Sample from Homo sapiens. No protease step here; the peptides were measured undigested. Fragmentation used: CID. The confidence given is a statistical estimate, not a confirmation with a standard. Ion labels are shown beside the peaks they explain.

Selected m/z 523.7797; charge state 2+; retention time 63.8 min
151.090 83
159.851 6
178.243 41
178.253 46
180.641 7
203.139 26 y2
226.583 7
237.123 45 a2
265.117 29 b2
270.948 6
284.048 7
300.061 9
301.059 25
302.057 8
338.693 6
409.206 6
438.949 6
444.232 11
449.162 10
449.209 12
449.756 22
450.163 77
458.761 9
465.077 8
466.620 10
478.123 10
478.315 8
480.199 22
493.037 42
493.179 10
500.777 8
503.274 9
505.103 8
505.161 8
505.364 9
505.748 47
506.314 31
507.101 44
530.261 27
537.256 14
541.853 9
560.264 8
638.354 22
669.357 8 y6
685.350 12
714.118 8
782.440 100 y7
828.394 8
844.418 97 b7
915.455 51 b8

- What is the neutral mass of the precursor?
  Result 1045.545 Da; calc: (m/z − 1.00728) × 2.

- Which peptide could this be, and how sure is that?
  TYLSHLEAL
Confidence in the match: 98%